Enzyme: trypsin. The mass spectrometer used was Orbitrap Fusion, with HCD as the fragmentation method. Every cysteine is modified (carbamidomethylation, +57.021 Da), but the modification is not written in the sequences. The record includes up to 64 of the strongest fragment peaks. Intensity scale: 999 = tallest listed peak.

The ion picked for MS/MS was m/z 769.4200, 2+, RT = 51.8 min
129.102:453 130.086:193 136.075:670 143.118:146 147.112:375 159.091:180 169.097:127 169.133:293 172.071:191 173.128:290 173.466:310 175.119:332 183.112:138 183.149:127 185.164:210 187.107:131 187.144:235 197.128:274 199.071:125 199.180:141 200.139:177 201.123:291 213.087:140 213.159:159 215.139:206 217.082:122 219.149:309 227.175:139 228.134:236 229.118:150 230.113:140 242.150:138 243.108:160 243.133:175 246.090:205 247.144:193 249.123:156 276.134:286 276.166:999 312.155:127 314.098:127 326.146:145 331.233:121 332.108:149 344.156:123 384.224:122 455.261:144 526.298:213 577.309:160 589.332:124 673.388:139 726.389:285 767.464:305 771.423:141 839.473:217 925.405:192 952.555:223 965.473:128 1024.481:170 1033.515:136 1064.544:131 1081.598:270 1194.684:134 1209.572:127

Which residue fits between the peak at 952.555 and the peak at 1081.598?
The gap comes to 129.043. The residue that fits is glutamate (E), residue mass 129.043.

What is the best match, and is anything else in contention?
1. NGATLEILHVVDTR [near certain]

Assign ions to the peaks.
y2 at 276.166, y1 at 175.119, y6 at 726.389, y9 at 1081.598, y8 at 952.555, y7 at 839.473, b2 at 172.071, b3 at 243.108, b4-H2O at 326.146, int(GAT) at 230.113, y10 at 1194.684, y5 at 589.332, b4 at 344.156

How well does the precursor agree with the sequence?
That is an error of -0.4 ppm, since the calculated m/z is 769.4203.